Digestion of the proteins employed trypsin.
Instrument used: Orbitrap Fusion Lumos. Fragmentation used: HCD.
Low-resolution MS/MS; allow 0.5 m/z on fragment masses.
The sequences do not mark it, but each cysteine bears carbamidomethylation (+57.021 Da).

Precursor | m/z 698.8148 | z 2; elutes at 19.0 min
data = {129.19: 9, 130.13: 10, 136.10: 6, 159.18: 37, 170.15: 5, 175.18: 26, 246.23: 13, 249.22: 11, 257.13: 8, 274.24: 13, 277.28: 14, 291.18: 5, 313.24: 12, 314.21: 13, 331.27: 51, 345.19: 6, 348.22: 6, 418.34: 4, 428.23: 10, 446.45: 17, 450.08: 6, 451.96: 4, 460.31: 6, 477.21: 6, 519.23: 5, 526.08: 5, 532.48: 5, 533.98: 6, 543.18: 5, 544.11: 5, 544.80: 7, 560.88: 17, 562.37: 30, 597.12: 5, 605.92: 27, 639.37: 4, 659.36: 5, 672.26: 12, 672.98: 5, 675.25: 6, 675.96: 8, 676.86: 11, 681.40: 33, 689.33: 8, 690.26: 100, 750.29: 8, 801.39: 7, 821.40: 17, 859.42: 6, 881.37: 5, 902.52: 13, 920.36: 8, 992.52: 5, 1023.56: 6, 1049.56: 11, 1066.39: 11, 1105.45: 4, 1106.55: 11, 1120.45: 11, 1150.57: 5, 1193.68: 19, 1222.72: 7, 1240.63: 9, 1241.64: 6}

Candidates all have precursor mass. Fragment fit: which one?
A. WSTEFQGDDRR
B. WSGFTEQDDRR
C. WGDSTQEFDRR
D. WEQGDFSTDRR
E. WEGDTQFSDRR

Answer: B
b and y ions matched: 9 for A, 13 for B, 7 for C, 7 for D and 6 for E.

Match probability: 0.99
Fragment annotation:
y1+ 175.18
y3+ 446.45
y5+ 689.33
y5++ 345.19
y8++ 533.98
y9++ 562.37
y10++ 605.92
b2+ 274.24
b10+ 1222.72
y3-H2O+ 428.23
y4-H2O+ 543.18
y5-NH3+ 672.26
y6-NH3+ 801.39
y7-NH3+ 902.52
y9-H2O+ 1105.45
y9-NH3+ 1106.55
y10-NH3+ 1193.68
a2+ 246.23
b3-H2O+ or y2-H2O+ 313.24
y2-NH3+ or b3-NH3+ 314.21
y2+ or b3+ 331.27
y8-NH3+ or b9-NH3+ 1049.56
b9+ or y8+ 1066.39
parent-H2O++ 690.26